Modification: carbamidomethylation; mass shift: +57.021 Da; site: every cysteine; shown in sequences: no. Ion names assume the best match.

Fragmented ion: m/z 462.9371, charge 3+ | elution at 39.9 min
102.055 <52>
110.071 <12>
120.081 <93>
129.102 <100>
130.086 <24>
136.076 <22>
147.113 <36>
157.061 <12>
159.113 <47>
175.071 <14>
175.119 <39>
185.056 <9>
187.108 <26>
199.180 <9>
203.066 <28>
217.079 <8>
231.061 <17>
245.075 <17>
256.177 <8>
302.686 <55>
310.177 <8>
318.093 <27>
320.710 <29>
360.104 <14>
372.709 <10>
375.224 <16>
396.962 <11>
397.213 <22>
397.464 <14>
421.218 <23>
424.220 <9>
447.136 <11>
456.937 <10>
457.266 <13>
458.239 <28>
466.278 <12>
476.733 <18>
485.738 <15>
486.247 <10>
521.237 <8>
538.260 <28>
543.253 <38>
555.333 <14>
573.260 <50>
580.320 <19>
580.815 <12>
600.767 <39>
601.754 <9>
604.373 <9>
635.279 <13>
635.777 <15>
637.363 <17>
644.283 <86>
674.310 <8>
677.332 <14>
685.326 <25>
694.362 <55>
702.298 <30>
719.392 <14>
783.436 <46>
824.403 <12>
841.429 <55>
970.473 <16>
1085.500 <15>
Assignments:
129.102 y1-H2O
302.686 y5++
102.055 imm. E
783.436 b7
147.113 y1
130.086 y1-NH3
637.363 y11++
375.224 y3
719.392 y6
457.266 precursor-NH3+++
580.815 y10++
456.937 precursor-H2O+++
199.180 a2
604.373 y5
Candidate peptides: {"LIRN(+0.98)GLDTKVEK": "high, 95%"}
Chemical formula: C60H107N17O20
Calculated mass: 1385.7878 Da
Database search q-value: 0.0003
Neutral mass: 1385.789 Da
Residues whose order the peaks leave open: R3-L6, T8-K9, V10-E11

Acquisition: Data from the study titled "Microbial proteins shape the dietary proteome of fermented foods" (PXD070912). Bead-beating lysis in 5% SDS, S-Trap digestion with trypsin, 1 µg peptides on 75 cm PepMap C18 nanoLC, 140 min gradient, Orbitrap Exploris 480 DDA top-15. Recorded for this sample: material: tempeh; extract: SDS lysate, S-Trap tryptic peptides. Digestion of the proteins employed trypsin. The spectra come from Orbitrap Exploris 480, and fragmentation was by HCD.